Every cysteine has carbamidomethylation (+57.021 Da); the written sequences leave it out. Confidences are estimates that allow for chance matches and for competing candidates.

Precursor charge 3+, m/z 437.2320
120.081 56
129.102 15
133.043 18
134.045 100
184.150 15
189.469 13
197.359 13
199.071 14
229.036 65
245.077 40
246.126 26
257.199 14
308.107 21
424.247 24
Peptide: KKAVLFCLSED
Match confidence: 90%
Modified residues: only the fixed ones | Elemental formula: C58H96N14O18S | Monoisotopic mass: 1308.6748 Da | Intensity explained: 66% | Bond coverage: 3 of 10 | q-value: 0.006 | Organism: Homo sapiens
Ions assigned:
| m/z | ion |
|---|---|
| 134.05 | y1 |
| 120.08 | imm. F |
| 245.08 | y2-H2O |
| 424.25 | b7++ |
| 308.11 | FC internal |
| 133.04 | imm. C(cam) |
| 129.10 | b2++ |
| 257.20 | b2 |

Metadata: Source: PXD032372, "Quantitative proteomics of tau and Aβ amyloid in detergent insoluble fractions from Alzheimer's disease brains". The sample is from Homo sapiens. Sample details: material: frontal cortex; clinical group: Alzheimer's disease. Proteolysis: Lys-N. Peptides were fragmented with HCD and the spectra were recorded on Orbitrap Eclipse.